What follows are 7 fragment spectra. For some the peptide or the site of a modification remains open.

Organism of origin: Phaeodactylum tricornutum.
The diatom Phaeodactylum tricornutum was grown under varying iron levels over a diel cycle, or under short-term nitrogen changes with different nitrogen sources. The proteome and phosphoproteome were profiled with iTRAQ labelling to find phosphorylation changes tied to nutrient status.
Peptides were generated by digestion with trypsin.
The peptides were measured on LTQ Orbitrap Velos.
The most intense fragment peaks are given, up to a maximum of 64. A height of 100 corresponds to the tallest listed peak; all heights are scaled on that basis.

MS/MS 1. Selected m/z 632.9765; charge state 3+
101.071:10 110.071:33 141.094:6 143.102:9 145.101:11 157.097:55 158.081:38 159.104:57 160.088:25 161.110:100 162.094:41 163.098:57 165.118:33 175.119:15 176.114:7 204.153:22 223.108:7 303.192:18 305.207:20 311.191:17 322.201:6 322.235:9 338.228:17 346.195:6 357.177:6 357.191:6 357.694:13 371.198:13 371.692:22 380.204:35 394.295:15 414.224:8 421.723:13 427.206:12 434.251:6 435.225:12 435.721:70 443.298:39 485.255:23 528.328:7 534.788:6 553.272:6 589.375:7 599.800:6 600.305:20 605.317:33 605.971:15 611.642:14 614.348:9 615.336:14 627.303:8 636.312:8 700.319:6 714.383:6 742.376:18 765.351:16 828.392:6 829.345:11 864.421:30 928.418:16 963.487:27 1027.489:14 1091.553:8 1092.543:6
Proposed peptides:
  (itraq8)-Q(deam)GNHQVVEM(ox)SYQR - 80%
  (itraq8)-QGN(deam)HQVVEM(ox)SYQR - 15%
Source protein: Coatomer subunit alpha (PHATRDRAFT_21929, B7G4Z7)
Marked peaks (first sequence): {"y1": 175.119, "y4": 553.272, "y6": 829.345, "y7": 928.418, "y8": 1027.489, "b1": 434.251, "b3": 605.317, "b4": 742.376, "b4(2+)": 371.692, "b5(2+)": 435.721, "b6(2+)": 485.255, "b7(2+)": 534.788, "y5-CH4SO": 636.312, "y6-CH4SO": 765.351, "y7-CH4SO": 864.421, "y8-CH4SO": 963.487, "b5-NH3(2+)": 427.206, "a4": 714.383, "p-CH4SO(3+)": 611.642, "p-NH3(3+)": 627.303, "immonium Q": 101.071, "immonium H": 110.071}

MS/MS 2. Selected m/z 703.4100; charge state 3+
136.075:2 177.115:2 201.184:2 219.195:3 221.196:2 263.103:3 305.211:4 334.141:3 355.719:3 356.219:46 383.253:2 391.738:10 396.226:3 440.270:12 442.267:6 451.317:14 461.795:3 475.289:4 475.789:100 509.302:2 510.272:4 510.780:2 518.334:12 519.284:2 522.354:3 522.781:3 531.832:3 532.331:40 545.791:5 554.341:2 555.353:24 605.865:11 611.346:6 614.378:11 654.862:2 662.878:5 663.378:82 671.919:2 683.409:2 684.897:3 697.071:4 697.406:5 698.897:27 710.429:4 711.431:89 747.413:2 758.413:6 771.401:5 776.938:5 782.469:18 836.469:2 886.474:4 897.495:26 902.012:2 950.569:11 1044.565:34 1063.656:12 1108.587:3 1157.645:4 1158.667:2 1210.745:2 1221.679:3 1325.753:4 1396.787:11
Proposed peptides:
  (itraq8)-HIPLNAIFDAPYK(itraq8) as its M+1 isotope - 99%
Modified residues: an iTRAQ 8-plex tag on the N-terminus and an iTRAQ 8-plex tag on K13
Source protein: Uncharacterized protein (PTTT1_LOCUS47035, A0A8J9T5A4)
Marked peaks: {"y1": 451.317, "y2": 614.378, "y3": 711.431, "y3(2+)": 356.219, "y4": 782.469, "y4(2+)": 391.738, "y5": 897.495, "y6": 1044.565, "y6(2+)": 522.781, "y7": 1157.645, "y11(2+)": 776.938, "b1": 442.267, "b2": 555.353, "b4(2+)": 383.253, "b5(2+)": 440.270, "b6": 950.569, "b6(2+)": 475.789, "b7": 1063.656, "b7(2+)": 532.331, "b8(2+)": 605.865, "b9": 1325.753, "b9(2+)": 663.378, "b10": 1396.787, "b10(2+)": 698.897, "b9-NH3(2+)": 654.862, "p-H2O(3+)": 697.071, "p-NH3(3+)": 697.406, "internal FD": 263.103, "internal FDA": 334.141, "internal PLNA": 396.226, "immonium Y": 136.075, "cleaved tag": 305.211}

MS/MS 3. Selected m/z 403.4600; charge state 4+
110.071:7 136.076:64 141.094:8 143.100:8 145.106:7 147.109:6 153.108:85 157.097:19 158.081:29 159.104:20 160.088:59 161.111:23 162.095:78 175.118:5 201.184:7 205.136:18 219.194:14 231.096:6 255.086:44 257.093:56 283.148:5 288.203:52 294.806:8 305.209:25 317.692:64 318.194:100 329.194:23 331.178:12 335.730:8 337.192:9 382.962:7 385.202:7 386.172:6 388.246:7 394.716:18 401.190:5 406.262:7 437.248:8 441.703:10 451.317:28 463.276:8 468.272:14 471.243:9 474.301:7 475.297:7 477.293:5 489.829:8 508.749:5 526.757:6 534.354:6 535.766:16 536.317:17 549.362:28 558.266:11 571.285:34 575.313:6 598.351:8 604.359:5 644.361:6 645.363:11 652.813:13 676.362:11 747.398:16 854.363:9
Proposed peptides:
  (itraq8)-YAEGHATTADIR as its M+2 isotope - 99%
Modified residues: an iTRAQ 8-plex tag on the N-terminus
Source protein: succinate dehydrogenase (PTTT1_LOCUS43282, A0A8J9SUC5)
Marked peaks: {"y1": 175.118, "y2": 288.203, "y5": 575.313, "y6": 676.362, "y7": 747.398, "y9(2+)": 471.243, "y10(2+)": 535.766, "y11(2+)": 571.285, "b1": 468.272, "y10-H2O(2+)": 526.757, "immonium H": 110.071, "immonium Y": 136.076}

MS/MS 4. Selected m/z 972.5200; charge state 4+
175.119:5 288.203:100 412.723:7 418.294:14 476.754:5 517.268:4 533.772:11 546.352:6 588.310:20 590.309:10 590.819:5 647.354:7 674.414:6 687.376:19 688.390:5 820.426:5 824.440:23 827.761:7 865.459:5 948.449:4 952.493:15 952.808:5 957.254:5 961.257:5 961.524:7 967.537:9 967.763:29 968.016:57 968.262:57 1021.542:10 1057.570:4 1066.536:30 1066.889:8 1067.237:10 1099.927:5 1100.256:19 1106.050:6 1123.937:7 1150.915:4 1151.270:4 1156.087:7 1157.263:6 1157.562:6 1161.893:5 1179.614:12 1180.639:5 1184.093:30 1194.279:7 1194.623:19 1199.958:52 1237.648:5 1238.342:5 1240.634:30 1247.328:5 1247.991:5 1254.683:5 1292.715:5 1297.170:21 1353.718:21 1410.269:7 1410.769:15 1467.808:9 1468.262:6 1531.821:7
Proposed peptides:
  (itraq8)-LQQVEEAFQNFSVRDDVGIILINQHVANDIR as its M+2 isotope - 99%
Modified residues: an iTRAQ 8-plex tag on the N-terminus
Source protein: V-type proton ATPase subunit F (PHATRDRAFT_31133, B7GDY0)
Marked peaks: {"y1": 175.119, "y2": 288.203, "y4": 517.268, "y5": 588.310, "y6": 687.376, "y7": 824.440, "y7(2+)": 412.723, "y8": 952.493, "y8(2+)": 476.754, "y9": 1066.536, "y9(2+)": 533.772, "y10": 1179.614, "y10(2+)": 590.309, "y11": 1292.715, "y22(2+)": 1254.683, "b1": 418.294, "b2": 546.352, "b3": 674.414, "b16(2+)": 1106.050, "b18(2+)": 1184.093, "b19(2+)": 1240.634, "b20(2+)": 1297.170, "b21(2+)": 1353.718, "b22(2+)": 1410.269, "b25(3+)": 1066.889, "b26(3+)": 1099.927, "b29(3+)": 1199.958, "b30(3+)": 1237.648, "p-NH3(4+)": 967.763, "p-NH3(4+) 13C": 968.016, "p-NH3(4+) 13C2": 968.262, "b26(3+) 13C": 1100.256, "b22(2+) 13C": 1410.769}

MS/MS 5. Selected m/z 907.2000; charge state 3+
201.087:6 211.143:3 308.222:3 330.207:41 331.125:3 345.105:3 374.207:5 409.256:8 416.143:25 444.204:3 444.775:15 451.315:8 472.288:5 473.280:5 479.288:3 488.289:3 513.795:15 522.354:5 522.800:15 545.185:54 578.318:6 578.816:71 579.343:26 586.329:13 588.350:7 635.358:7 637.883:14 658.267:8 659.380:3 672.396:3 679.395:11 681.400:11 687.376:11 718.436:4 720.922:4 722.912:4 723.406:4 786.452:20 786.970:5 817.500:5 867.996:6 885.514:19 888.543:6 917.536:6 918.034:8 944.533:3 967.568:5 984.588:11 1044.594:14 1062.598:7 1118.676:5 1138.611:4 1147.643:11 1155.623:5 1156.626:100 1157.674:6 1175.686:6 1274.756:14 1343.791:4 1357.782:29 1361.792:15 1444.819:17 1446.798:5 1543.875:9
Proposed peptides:
  (itraq8)-AATGLVASSIVSPIYVVVTNPLSR as its M+1 isotope - 99%
Modified residues: an iTRAQ 8-plex tag on the N-terminus
Source protein: Mitochondrial carrier (PTTT1_LOCUS53234, A0A8J9X8P5)
Marked peaks: {"y4": 472.288, "y5": 586.329, "y6": 687.376, "y7": 786.452, "y8": 885.514, "y9": 984.588, "y10": 1147.643, "y12": 1357.782, "y12(2+)": 679.395, "y13": 1444.819, "y13(2+)": 722.912, "y14": 1543.875, "b5": 718.436, "b6": 817.500, "b7": 888.543, "b9": 1062.598, "b10": 1175.686, "b11": 1274.756, "b12": 1361.792, "y9-NH3": 967.568, "b9-H2O": 1044.594, "b10-H2O": 1157.674, "b12-H2O": 1343.791, "internal PIY": 374.207}

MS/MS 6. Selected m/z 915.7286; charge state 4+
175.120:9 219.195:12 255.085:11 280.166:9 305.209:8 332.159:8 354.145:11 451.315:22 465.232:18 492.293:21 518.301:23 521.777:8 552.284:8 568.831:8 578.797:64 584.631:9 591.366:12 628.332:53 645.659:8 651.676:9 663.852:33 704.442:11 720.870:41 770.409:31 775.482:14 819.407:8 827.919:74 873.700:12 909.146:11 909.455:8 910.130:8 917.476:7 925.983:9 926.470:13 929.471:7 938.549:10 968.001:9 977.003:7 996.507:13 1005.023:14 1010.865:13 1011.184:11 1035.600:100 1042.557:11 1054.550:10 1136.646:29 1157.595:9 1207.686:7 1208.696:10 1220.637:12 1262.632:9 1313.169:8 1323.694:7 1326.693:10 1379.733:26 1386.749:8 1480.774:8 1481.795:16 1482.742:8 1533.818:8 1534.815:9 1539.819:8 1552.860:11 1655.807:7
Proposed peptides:
  (itraq8)-DHGSVQ(deam)INVANVDPVTGVATGDATPYALVGFLR as its M+1 isotope - 90%
Modified residues: an iTRAQ 8-plex tag on the N-terminus and deamidation on Q6
Source protein: 40S ribosomal protein S21 (PTTT1_LOCUS33654, A0A8J9SAC0)
Marked peaks: {"y1": 175.120, "y4": 492.293, "y5": 591.366, "y6": 704.442, "y7": 775.482, "y8": 938.549, "y9": 1035.600, "y9(2+)": 518.301, "y10": 1136.646, "y10(2+)": 568.831, "y11": 1207.686, "y13": 1379.733, "y14": 1480.774, "b6": 929.471, "b6(2+)": 465.232, "b7": 1042.557, "b7(2+)": 521.777, "b8(2+)": 578.797, "b9(2+)": 628.332, "b10": 1326.693, "b10(2+)": 663.852, "b11(2+)": 720.870, "b12": 1539.819, "b12(2+)": 770.409, "b13(2+)": 827.919, "b15(2+)": 925.983, "b17(2+)": 1005.023, "b18(2+)": 1054.550, "y15-H2O": 1533.818, "y15-NH3": 1534.815, "b13-NH3(2+)": 819.407, "b15-NH3(2+)": 917.476, "b16-NH3(2+)": 968.001, "b17-NH3(2+)": 996.507, "internal PYA": 332.159, "y11 13C": 1208.696}

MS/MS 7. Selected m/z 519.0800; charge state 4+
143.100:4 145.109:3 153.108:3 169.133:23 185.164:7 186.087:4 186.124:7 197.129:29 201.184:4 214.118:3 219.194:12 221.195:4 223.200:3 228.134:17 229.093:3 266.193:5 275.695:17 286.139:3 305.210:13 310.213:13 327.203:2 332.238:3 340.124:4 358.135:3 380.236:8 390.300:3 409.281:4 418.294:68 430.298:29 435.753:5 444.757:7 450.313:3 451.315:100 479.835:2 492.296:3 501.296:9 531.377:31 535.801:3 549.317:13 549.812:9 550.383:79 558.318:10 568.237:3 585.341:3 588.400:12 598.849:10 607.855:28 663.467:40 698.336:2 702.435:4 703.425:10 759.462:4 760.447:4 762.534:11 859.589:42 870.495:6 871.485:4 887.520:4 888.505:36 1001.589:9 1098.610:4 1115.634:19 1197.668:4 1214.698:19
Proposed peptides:
  (itraq8)-LLGNGQ(deam)INVPVIVK(itraq8) - 65%
  (itraq8)-LLGN(deam)GQINVPVIVK(itraq8) - 30%
Source protein: Large ribosomal subunit protein uL15/eL18 domain-containing protein (PTTT1_LOCUS5168, A0A8J9WZ82)
Marked peaks (first sequence): {"y1": 451.315, "y2": 550.383, "y2(2+)": 275.695, "y3": 663.467, "y3(2+)": 332.238, "y4": 762.534, "y5": 859.589, "y5(2+)": 430.298, "y6(2+)": 479.835, "b1": 418.294, "b2": 531.377, "b3": 588.400, "b4": 702.435, "b5": 759.462, "b6": 888.505, "b7": 1001.589, "b8": 1115.634, "b9": 1214.698, "b6-H2O": 870.495, "b6-NH3": 871.485, "b8-NH3": 1098.610, "b9-NH3": 1197.668, "a1": 390.300, "internal VP-CO": 169.133, "internal NV-CO": 186.124, "internal VP": 197.129, "internal NV": 214.118, "internal IN": 228.134, "internal GNG": 229.093, "internal PVI": 310.213, "internal INV": 327.203, "internal GNGQ(deam)": 358.135, "internal VPVI": 409.281, "cleaved tag": 305.210}